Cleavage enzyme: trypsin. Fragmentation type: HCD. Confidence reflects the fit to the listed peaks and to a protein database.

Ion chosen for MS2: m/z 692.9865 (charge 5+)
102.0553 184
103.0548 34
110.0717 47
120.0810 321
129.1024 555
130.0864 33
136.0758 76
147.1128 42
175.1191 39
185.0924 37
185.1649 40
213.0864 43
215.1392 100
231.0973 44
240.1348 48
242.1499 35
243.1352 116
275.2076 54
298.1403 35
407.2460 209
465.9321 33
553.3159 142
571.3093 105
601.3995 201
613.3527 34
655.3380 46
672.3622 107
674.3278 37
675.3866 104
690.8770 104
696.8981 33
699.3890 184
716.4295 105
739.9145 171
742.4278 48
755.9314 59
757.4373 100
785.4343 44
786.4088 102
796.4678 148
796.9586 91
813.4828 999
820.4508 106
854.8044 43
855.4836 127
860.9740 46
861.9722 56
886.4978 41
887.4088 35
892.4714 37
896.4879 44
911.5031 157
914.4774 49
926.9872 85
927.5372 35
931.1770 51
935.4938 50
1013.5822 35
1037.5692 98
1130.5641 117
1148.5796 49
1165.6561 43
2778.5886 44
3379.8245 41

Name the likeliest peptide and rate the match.
KVIDDTNITRLQLETEIEALKEELLFMKK
ID confidence: 99%

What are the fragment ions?
immonium E = 102.0553 | immonium F = 120.0810 | y1-H2O = 129.1024 | y1-NH3 = 130.0864 | y1 = 147.1128 | y2 = 275.2076 | y4 = 553.3159 | b5 = 571.3093 | b6-NH3 = 655.3380 | b6 = 672.3622 | y11(2+) = 675.3866 | b12-NH3(2+) = 690.8770 | b12(2+) = 699.3890 | y12(2+) = 739.9145 | b13(2+) = 755.9314 | b7 = 786.4088 | y13(2+) = 796.4678 | b14(2+) = 820.4508 | y21(3+) = 854.8044 | y14(2+) = 860.9740 | b15-H2O(2+) = 861.9722 | y15(2+) = 911.5031 | b16-NH3(2+) = 926.9872 | b16(2+) = 935.4938 | y8 = 1037.5692 | y9 = 1165.6561

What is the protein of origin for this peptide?
Keratin, type I cytoskeletal 18 (KRT18, P05783), residues 187 to 215.

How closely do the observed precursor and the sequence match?
The computed m/z is 692.9852; the error is therefore +1.8 ppm.

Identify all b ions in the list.
b5, b6, b7, b12, b13, b14 and b16.

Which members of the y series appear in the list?
y1, y2, y4, y8, y9, y11, y12, y13, y14, y15 and y21.